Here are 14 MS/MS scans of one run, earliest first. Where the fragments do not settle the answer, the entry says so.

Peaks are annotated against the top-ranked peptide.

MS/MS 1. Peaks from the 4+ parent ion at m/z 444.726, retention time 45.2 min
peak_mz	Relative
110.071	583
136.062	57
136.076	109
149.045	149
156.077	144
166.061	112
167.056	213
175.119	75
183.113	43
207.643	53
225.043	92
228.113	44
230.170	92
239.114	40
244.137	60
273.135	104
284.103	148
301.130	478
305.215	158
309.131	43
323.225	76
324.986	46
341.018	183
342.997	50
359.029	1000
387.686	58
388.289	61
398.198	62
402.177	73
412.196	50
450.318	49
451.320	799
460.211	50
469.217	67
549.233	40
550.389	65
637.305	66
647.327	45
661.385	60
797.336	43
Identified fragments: y1 +K[TMTpro] at 451.320, y2 +V at 550.389, b2 +YH at 301.130, b3 +T at 402.177, b7^2 at 412.196, b8^2 +N at 469.217, b9^2 +C[Carbamidomethyl] at 549.233, b8-H2O^2 at 460.211, a2 at 273.135, internal HT at 239.114, internal NGH at 309.131, imm. H at 110.071, imm. Y at 136.076, tag ion at 305.215
Top candidate: YHTINGHNC[Carbamidomethyl]EVK[TMTpro] (prob. 99%)

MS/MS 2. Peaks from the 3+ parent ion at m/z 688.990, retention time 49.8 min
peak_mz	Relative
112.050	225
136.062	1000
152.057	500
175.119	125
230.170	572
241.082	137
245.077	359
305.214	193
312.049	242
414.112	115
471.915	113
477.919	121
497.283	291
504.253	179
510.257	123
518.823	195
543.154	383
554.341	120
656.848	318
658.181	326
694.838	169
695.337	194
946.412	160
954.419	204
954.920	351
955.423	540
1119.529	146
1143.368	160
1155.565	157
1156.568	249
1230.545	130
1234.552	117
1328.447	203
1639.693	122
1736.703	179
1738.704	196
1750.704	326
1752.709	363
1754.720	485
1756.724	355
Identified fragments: y3 +E[Cation:Na]ED at 414.112, y4 +E at 543.154, y5 +D at 658.181, y12 at 1143.368, y14 +GQ at 1328.447, b5^2 at 518.823, b6^2 +A at 554.341, y2-H2O at 245.077, tag ion at 305.214
Top candidate: [TMTpro]-K[TMTpro]GQGGAGAGDDEEED with a sodium ion in place of a proton (+21.982 Da); the site is not settled (prob. 90%)

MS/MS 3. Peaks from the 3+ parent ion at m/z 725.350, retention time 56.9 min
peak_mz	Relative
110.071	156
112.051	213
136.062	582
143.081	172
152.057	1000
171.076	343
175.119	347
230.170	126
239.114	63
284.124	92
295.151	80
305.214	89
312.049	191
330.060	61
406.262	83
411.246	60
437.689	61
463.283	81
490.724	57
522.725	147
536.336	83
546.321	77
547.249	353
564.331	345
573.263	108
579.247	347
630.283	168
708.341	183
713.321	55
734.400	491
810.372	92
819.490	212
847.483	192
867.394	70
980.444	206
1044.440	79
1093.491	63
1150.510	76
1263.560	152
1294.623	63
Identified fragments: y1 +R at 175.119, y5 at 573.263, y6 +G at 630.283, y8^2 +PM[Oxidation] at 437.689, y10 +P[Oxidation]G at 1044.440, y10^2 at 522.725, y11^2 +P[Oxidation] at 579.247, b1 +[TMTpro]-T at 406.262, b2 +G at 463.283, b3 +T at 564.331, b5 +P[Oxidation]G at 734.400, b6 +L at 847.483, y7-CH4SO at 713.321, y8-CH4SO at 810.372, y9-CH4SO at 867.394, y10-CH4SO at 980.444, y10-CH4SO^2 at 490.724, y11-CH4SO at 1093.491, y11-CH4SO^2 at 547.249, y12-CH4SO at 1150.510, y13-CH4SO at 1263.560, b3-H2O at 546.321, a3 at 536.336, a6 at 819.490, internal P[Oxidation]GP[Oxidation] at 284.124, tag ion at 305.214
Top candidate: [TMTpro]-TGTP[Oxidation]GLP[Oxidation]GP[Oxidation]P[Oxidation]GPM[Oxidation]GP[Oxidation]P[Oxidation]GDR (prob. 55%) / [TMTpro]-TGTP[Oxidation]GLP[Oxidation]GP[Oxidation]P[Oxidation]GP[Oxidation]MGP[Oxidation]P[Oxidation]GDR (prob. 15%) / another sequence or form (prob. 30%)
Localization is not certain.

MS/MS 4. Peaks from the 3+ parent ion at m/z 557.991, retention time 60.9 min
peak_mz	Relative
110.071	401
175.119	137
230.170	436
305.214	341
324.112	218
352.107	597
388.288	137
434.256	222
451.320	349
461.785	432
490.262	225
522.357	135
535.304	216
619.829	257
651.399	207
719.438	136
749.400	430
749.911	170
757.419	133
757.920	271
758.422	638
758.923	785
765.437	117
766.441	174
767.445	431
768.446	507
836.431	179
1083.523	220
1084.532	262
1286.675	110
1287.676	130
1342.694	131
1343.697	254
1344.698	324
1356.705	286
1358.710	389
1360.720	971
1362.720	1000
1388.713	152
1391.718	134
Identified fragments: y1 +K[TMTpro] at 451.320, y5^2 at 461.785, b1 +[TMTpro]-E at 434.256, b2 +T at 535.304, b4 +VD at 749.400, b5 +S at 836.431, y3-NH3 at 719.438, tag ion at 305.214
Top candidate: [TMTpro]-ETVDSVERK[TMTpro] as its M+1 isotope (prob. 99%)

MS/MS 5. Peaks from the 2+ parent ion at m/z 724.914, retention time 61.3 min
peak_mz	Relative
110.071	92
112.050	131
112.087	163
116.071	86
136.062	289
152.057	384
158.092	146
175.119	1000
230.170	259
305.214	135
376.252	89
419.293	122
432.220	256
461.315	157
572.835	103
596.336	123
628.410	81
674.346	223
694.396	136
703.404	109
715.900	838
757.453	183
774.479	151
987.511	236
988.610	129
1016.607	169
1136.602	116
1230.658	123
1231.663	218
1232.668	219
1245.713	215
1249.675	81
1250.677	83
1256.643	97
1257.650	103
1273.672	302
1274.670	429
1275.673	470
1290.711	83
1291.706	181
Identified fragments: y1 +R at 175.119, y3 +QE at 432.220, y5 +LE at 674.346, y8 +ALE at 987.511, b1 +[TMTpro]-R at 461.315, b4 +ALE at 774.479, b6 +LE at 1016.607, b7^2 +Q at 572.835, y1-NH3 at 158.092, b3-NH3 at 628.410, b4-NH3 at 757.453, a6 at 988.610, parent-NH3^2 at 715.900, imm. R-NH3 at 112.087, tag ion at 305.214
Top candidate: [TMTpro]-RALELEQER as its M+1 isotope (prob. 99%)

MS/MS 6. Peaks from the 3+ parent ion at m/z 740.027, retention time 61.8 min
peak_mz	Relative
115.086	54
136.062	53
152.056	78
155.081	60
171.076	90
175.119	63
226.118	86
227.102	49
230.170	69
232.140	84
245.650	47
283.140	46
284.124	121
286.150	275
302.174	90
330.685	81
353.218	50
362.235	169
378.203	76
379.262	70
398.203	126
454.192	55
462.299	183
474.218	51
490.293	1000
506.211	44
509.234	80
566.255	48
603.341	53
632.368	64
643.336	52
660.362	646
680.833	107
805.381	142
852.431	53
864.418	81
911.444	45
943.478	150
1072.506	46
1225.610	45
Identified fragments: y1 +R at 175.119, y2 +G at 232.140, y8 at 864.418, b1 +[TMTpro]-G at 362.235, b2 +Q at 490.293, b3 +P[Oxidation] at 603.341, b4 +G at 660.362, b7 +P[Oxidation]P[Oxidation]G at 943.478, y10-NH3^2 at 509.234, b4-NH3 at 643.336, a2 at 462.299, a4 at 632.368, internal P[Oxidation]G at 171.076, internal P[Oxidation]P[Oxidation] at 227.102, internal P[Oxidation]GP[Oxidation] at 284.124, internal P[Oxidation]GP[Oxidation]P[Oxidation]G at 454.192
Top candidate: [TMTpro]-GQP[Oxidation]GP[Oxidation]P[Oxidation]GP[Oxidation]QGP[Oxidation]P[Oxidation]GIGYEGR (prob. 40%) / another sequence or form (prob. 60%)

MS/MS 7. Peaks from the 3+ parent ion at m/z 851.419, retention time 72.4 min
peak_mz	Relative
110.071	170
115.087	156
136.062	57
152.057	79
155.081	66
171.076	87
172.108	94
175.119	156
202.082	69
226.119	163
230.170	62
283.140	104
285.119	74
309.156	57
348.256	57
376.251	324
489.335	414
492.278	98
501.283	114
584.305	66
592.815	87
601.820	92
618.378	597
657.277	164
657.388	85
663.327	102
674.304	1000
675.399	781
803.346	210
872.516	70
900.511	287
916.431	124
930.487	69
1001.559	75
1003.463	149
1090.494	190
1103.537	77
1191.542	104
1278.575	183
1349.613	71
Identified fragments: y1 +R at 175.119, y5 at 674.304, y6 +E at 803.346, y7 +L at 916.431, y8 +S at 1003.463, y9 +S at 1090.494, y10 +T at 1191.542, y11 +S at 1278.575, y12 +A at 1349.613, b1 +[TMTpro]-A at 376.251, b2 +I at 489.335, b3 +E at 618.378, b4 +G at 675.399, b6 +PQ at 900.511, b7 +T at 1001.559, y5-NH3 at 657.277, b4-H2O at 657.388, a1 at 348.256, a6 at 872.516, internal GP at 155.081, internal NS at 202.082, internal PQ at 226.119, internal GPQ at 283.140
Top candidate: [TMTpro]-AIEGPQTNSASTSSLEPC[Carbamidomethyl]NQR as its M+1 isotope (prob. 99%)

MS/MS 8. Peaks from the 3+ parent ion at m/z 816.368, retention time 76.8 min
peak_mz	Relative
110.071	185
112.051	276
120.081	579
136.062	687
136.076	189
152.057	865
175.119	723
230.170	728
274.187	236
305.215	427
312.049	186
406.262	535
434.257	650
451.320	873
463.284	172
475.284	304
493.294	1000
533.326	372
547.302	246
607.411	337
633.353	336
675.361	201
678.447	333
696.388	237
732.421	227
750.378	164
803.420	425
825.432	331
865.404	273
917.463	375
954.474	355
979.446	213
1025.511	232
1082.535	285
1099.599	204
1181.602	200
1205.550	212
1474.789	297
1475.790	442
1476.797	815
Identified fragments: y1 +R at 175.119, y2 +V at 274.187, y4 +C[Carbamidomethyl]I at 547.302, y5 +Q at 675.361, y7 +GA at 803.420, y8 +N at 917.463, y10 +C[Carbamidomethyl]Q at 1205.550, b1 +[TMTpro]-T at 406.262, b2 +S at 493.294, b4 +PC[Carbamidomethyl] at 750.378, b5 +D at 865.404, b6 +N at 979.446, b2-H2O at 475.284, imm. F at 120.081, tag ion at 305.215
Top candidate: [TMTpro]-TSPC[Carbamidomethyl]DNFDC[Carbamidomethyl]QNGAQC[Carbamidomethyl]IVR as its M+1 isotope (prob. 99%)

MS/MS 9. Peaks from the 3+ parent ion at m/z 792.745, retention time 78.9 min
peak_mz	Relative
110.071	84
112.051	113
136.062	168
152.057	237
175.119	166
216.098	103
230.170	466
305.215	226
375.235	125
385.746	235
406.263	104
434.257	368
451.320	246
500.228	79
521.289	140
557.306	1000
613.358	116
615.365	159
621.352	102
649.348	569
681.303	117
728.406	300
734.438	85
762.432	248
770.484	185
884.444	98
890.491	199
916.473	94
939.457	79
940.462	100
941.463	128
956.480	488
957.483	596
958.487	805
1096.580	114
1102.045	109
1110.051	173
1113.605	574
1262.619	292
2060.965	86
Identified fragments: y1 +K[TMTpro] at 451.320, y3 +RY at 770.484, y3^2 at 385.746, y6 +PMD at 1113.605, y6^2 at 557.306, b1 +[TMTpro]-E at 434.257, b2 +S at 521.289, b3 +Q at 649.348, b4 +L at 762.432, b5 +Q at 890.491, b8 +QED at 1262.619, y6-NH3 at 1096.580, a1 at 406.263, a3 at 621.352, a4 at 734.438, internal SQ at 216.098, internal PMDR at 500.228, tag ion at 305.215
Top candidate: [TMTpro]-ESQLQQEDPMDRYK[TMTpro] as its M+1 isotope (prob. 99%)

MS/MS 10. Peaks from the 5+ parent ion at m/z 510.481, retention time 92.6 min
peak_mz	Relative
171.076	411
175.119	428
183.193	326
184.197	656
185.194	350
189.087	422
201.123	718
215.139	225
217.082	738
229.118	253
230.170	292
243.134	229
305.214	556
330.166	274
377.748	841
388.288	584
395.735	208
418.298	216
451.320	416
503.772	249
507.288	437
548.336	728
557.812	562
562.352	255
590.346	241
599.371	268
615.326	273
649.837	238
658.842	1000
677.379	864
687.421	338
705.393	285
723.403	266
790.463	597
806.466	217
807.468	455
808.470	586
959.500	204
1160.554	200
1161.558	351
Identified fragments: y1 +K[TMTpro] at 451.320, y3^2 +FR at 377.748, y6^2 +SGD at 507.288, y7^2 +T at 557.812, y8^2 +D at 615.326, y9^2 +S at 658.842, b2 +TD at 217.082, b3 +L at 330.166, b6^2 +EK[TMTpro]D at 503.772, y9-H2O^2 at 649.837, a2 at 189.087, internal EK[TMTpro]D at 677.379, internal DLEK[TMTpro] at 790.463, tag ion at 305.214
Top candidate: TDLEK[TMTpro]DIISDTSGDFRK[TMTpro] (prob. 99%)

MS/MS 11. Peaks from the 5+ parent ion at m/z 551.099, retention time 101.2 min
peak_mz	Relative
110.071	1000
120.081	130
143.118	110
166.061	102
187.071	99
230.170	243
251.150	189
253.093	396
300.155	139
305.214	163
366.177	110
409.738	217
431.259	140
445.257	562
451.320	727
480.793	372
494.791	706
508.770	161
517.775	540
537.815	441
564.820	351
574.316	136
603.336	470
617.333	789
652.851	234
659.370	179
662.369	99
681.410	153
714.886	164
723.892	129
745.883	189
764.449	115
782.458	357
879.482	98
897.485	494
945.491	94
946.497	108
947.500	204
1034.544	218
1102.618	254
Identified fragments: y1 +K[TMTpro] at 451.320, y3 +ET at 681.410, y4 +T at 782.458, y5 +D at 897.485, y6 +H at 1034.544, y6^2 at 517.775, y7^2 +I at 574.316, y9^2 +GI at 659.370, y10^2 +E at 723.892, b4^2 at 409.738, b5^2 +A at 445.257, b6^2 +V at 494.791, b7 +N at 1102.618, b8^2 +M at 617.333, b9^2 +A at 652.851, b11^2 +EG at 745.883, y4-H2O at 764.449, y5-H2O at 879.482, y6-H2O^2 at 508.770, y10-H2O^2 at 714.886, internal EG at 187.071, internal IH at 251.150, internal HD at 253.093, internal VEA at 300.155, internal IHD at 366.177, imm. H at 110.071, tag ion at 305.214
Top candidate: [TMTpro]-ERVEAVNMAEGIIHDTETK[TMTpro] as its M+1 isotope (prob. 99%)

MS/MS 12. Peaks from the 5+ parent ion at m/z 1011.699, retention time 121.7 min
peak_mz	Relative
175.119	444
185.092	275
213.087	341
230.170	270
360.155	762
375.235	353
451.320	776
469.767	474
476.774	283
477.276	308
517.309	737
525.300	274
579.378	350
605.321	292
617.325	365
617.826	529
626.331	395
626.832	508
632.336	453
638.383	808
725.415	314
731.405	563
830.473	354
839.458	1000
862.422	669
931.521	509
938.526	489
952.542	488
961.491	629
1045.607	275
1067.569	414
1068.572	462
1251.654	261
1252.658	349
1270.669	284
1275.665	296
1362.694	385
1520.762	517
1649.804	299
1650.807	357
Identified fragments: y1 +K[TMTpro] at 451.320, y2 +Q at 579.378, y5 +PDF at 938.526, y5^2 at 469.767, y6 +E at 1067.569, b3 +[TMTpro]-EGN at 605.321, b5 +QE at 862.422, b6 +V at 961.491, y8-H2O at 1251.654, y8-H2O^2 at 626.331, internal PFD at 360.155, y8-H2O^2+i at 626.832, y6+i at 1068.572, y8-H2O+i at 1252.658
Top candidate: [TMTpro]-EGNQEVPFDVPELWYEDEK[TMTpro]HSLN[Deamidated]SSSASTTEPDFQK[TMTpro] as its M+1 isotope (prob. 55%) / another sequence or form (prob. 45%)

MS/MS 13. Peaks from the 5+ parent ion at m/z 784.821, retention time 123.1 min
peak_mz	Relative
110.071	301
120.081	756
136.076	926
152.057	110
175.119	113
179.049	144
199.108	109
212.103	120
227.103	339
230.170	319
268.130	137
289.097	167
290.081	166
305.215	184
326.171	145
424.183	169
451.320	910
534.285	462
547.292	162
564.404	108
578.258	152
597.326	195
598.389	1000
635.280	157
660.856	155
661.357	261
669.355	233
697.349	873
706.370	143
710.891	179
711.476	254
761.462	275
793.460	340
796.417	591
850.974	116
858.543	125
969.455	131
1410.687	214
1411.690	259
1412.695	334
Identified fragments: y1 +K[TMTpro] at 451.320, y2 +L at 564.404, y8^2 at 793.460, y9^2 +D at 850.974, b2 +[TMTpro]-DN at 534.285, b3 +Y at 697.349, b4 +V at 796.417, y8-CH4SO^2 at 761.462, a3 at 669.355, internal VPE at 326.171, internal PEVSAL at 597.326, imm. Y at 136.076, tag ion at 305.215
Top candidate: [TMTpro]-DNYVPEVSALDQEIIEVDPDTK[TMTpro]EM[Oxidation]LK[TMTpro] as its M+1 isotope (prob. 70%) / [TMTpro]-DNYVPEVSALDQEIIEVDP[Oxidation]DTK[TMTpro]EMLK[TMTpro] as its M+1 isotope (prob. 20%)
Localization is not certain.

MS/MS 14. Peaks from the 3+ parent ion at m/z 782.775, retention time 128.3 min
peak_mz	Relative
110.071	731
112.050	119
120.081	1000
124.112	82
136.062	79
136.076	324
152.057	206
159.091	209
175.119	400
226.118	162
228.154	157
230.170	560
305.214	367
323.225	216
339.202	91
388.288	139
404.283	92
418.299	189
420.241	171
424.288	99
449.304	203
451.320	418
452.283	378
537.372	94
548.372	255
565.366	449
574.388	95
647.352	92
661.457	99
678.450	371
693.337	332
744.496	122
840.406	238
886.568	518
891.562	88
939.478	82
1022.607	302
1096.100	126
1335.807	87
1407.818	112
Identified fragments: y1 +R at 175.119, y6 at 1022.607, y9 +SLL at 1335.807, b1 +[TMTpro]-D at 420.241, b4 +ASD at 693.337, b5 +F at 840.406, b6 +V at 939.478, imm. F at 120.081, tag ion at 305.214
Top candidate: [TMTpro]-DASDFVASLLPFGNK[TMTpro]R as its M+1 isotope (prob. 85%) / another sequence or form (prob. 15%)

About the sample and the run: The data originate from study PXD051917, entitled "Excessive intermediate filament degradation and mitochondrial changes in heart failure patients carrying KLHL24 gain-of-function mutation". The sample was taken from Homo sapiens. Peptides were produced with trypsin as the protease. Precursors were fragmented using HCD; instrument: Orbitrap Exploris 480.